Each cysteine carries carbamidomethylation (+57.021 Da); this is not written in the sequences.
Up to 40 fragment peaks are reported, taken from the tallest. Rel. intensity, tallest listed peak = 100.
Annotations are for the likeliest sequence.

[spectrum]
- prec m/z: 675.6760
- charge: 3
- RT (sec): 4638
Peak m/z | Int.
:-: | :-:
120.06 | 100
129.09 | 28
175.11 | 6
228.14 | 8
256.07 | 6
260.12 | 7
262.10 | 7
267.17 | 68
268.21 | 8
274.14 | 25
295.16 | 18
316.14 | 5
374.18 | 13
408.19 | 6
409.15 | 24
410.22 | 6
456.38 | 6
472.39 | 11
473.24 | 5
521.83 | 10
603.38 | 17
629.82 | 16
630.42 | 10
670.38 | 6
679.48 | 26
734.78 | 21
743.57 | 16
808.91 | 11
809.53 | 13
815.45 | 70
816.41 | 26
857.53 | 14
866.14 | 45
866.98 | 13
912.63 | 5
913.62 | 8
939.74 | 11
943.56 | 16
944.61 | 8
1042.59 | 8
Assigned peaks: 175.11 is y1 +R, 274.14 is y2 +V, 603.38 is y5 +SIE, 815.45 is y7 +PD, 408.19 is y7 2+, 943.56 is y8 +K, 472.39 is y8 2+, 1042.59 is y9 +V, 521.83 is y9 2+, 629.82 is y11 2+ +TD, 679.48 is y12 2+ +V, 743.57 is y13 2+ +Q, 808.91 is y14 2+ +M, 866.14 is y15 2+ +N, 939.74 is y16 2+ +F, 295.16 is b2 +FF, 409.15 is b3 +N, 267.17 is a2, 120.06 is imm. F, 410.22 is b3 isotope, 816.41 is y7 isotope, 944.61 is y8 isotope
Shortlist:
- FFNMQVTDVKPDSIEVR (99%)
Mods: none | Monoisotopic mass: 2024.0037 Da | Precursor error: +1.2 ppm | Bond coverage: 12 of 16 | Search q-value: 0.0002

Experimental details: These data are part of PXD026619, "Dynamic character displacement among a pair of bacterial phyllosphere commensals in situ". Organisms in this study: Rhizobium sp. Leaf68 and Sphingomonas sp. Leaf257. Digestion of the proteins employed trypsin. Data were collected with HCD fragmentation on Orbitrap Fusion. Low-resolution MS/MS; allow 0.5 m/z on fragment masses.